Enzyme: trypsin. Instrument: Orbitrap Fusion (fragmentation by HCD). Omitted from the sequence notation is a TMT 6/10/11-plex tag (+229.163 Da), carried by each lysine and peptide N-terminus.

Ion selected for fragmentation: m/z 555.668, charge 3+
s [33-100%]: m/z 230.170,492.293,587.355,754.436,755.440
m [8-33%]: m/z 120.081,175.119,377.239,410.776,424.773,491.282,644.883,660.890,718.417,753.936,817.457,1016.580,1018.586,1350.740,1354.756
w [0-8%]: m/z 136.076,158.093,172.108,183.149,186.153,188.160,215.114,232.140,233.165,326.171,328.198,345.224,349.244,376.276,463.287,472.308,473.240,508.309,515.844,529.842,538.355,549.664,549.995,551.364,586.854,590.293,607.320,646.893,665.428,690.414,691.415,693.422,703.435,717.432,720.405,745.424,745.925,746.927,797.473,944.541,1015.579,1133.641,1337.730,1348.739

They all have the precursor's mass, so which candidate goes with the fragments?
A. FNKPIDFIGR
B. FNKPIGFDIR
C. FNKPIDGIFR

A fits best. Matched b and y ions stand at 15 for A, 9 for B and 11 for C.

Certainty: 99%
Annotated peaks:
b6 2+ 587.355
y4 492.293
intact tag 230.170
y7 817.457
b3 2+ 424.773
b7 2+ 660.890
y1 175.119
y9 2+ 644.883
imm F 120.081
b1 377.239
b2 491.282
y5 607.320
y1-NH3 158.093
y2-NH3 215.114
internal PID 326.171
b5 2+ 529.842
a1 349.244
y2 232.140
p-NH3 3+ 549.995
internal PIDF 473.240
b8 2+ 717.432
y6 720.405
internal NK 472.308
y3 345.224
y3-NH3 328.198
y5-NH3 590.293
a2 463.287
p-H2O 3+ 549.664